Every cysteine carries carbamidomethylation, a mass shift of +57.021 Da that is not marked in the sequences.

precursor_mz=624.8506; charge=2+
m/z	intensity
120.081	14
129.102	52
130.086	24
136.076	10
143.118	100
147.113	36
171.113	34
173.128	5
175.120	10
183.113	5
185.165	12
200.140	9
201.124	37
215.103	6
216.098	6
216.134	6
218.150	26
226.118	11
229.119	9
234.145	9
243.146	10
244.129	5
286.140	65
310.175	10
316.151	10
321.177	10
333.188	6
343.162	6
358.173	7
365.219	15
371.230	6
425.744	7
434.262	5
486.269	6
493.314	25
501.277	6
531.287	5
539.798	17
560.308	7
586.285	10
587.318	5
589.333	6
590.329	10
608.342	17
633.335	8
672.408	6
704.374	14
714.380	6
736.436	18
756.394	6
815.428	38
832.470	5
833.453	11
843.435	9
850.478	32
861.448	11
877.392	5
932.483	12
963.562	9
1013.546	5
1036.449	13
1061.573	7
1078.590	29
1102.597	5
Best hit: AVDINKDKFAK (0.99)
Modified residues: none
Chemical formula: C56H93N15O17
Calculated monoisotopic mass: 1247.6874 Da
Matched intensity: 72%
Bond coverage: 10 of 10
Measured neutral mass: 1247.687 Da
Order taken from the database: none
Peak labels:
147.113,y1 +K
218.150,y2 +A
365.219,y3 +F
493.314,y4 +K
608.342,y5 +D
736.436,y6 +K
850.478,y7 +N
425.744,y7++
963.562,y8 +I
1078.590,y9 +D
539.798,y9++
589.333,y10++ +V
171.113,b2 +AV
286.140,b3 +D
756.394,b7
1102.597,b10 +KFA
129.102,y1-H2O
130.086,y1-NH3
200.140,y2-H2O
201.124,y2-NH3
590.329,y5-H2O
832.470,y7-H2O
833.453,y7-NH3
1061.573,y9-NH3
531.287,y9-NH3++
1013.546,b9-H2O
143.118,a2
215.103,int(VD)
216.134,int(KD-CO)
229.119,int(DI)
243.146,int(NK)
244.129,int(KD)
343.162,int(DIN)
358.173,int(NKD)
486.269,int(NKDK)
120.081,imm F

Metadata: Organism: Homo sapiens. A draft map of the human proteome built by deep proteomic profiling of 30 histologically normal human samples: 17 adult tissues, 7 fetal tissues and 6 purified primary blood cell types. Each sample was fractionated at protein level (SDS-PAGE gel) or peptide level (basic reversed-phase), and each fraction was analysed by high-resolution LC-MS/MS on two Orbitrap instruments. Recorded for this sample: clinical group: histologically normal; time: fetal; material: liver; extract: basic reversed-phase peptide fractionation; method: basic reversed-phase fractionation, LTQ Orbitrap Elite; fraction: 15. The method of fragmentation was HCD.